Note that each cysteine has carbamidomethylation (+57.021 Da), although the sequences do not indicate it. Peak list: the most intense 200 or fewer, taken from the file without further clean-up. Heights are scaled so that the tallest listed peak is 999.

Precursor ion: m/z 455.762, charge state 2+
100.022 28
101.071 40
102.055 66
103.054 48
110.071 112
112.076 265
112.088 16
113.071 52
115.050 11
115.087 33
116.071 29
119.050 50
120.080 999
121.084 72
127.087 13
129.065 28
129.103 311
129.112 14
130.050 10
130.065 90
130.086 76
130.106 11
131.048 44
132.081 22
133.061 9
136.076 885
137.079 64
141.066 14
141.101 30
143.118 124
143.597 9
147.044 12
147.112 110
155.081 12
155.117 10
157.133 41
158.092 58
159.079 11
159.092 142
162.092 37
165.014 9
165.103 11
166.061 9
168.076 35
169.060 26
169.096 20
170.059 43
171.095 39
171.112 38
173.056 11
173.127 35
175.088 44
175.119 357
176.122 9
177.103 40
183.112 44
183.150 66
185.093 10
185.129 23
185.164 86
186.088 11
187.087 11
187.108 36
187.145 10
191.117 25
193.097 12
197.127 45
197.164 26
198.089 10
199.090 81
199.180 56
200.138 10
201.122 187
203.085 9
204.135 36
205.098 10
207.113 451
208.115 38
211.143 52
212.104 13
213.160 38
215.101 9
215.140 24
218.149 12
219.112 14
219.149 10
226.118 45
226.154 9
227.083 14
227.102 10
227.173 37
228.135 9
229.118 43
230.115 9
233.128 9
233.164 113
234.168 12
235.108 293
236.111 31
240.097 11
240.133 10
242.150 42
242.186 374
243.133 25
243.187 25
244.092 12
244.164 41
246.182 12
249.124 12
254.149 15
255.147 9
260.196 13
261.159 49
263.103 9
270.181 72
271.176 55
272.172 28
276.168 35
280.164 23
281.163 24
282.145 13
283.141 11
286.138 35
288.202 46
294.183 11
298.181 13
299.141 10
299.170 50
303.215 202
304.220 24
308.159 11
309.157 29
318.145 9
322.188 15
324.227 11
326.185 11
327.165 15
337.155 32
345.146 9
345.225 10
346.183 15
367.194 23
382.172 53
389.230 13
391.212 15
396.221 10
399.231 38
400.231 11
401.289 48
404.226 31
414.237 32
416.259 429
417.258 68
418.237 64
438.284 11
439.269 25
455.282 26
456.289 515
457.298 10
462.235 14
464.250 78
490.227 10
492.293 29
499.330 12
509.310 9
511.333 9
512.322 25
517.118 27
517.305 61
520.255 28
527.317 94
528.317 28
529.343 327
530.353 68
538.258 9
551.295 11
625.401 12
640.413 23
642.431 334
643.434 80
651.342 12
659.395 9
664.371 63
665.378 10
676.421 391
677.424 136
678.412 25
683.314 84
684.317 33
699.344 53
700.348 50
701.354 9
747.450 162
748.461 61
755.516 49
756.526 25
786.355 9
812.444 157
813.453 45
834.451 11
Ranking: {"YAFLGALR": 0.99}
Mods: none
Elemental formula: C44H67N11O10
Calculated monoisotopic mass: 909.5072 Da
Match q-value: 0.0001
Matched peaks: [(175.12, "y1"), (288.20, "y2"), (416.26, "y4"), (529.34, "y5"), (676.42, "y6"), (747.45, "y7"), (235.11, "b2"), (382.17, "b3"), (158.09, "y1-NH3"), (271.18, "y2-NH3"), (399.23, "y4-NH3"), (512.32, "y5-NH3"), (659.40, "y6-NH3"), (207.11, "a2"), (101.07, "int(GA-CO)"), (129.07, "int(GA)"), (143.12, "int(LG-CO)"), (157.13, "int(AL-CO)"), (171.11, "int(LG)"), (185.13, "int(AL)"), (191.12, "int(AF-CO)"), (219.11, "int(AF)"), (233.16, "int(FL-CO)"), (242.15, "int(LGA)"), (261.16, "int(FL)"), (112.09, "Imm-R-NH3"), (120.08, "Imm-F"), (129.11, "Imm-R"), (136.08, "Imm-Y"), (121.08, "Imm-F M+1"), (137.08, "Imm-Y M+1"), (176.12, "y1 M+1"), (208.12, "a2 M+1"), (234.17, "int(FL-CO) M+1"), (236.11, "b2 M+1"), (400.23, "y4-NH3 M+1"), (417.26, "y4 M+1"), (677.42, "y6 M+1"), (748.46, "y7 M+1")]

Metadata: Sample organism: Arabidopsis thaliana. Sample conditions: strain: Col-0; material: seedling nuclei; time: 15-day-old seedlings; medium: MS medium with 1% sucrose; extract: nuclear protein extract. Digestion was done with trypsin. Data were collected on Q Exactive Plus.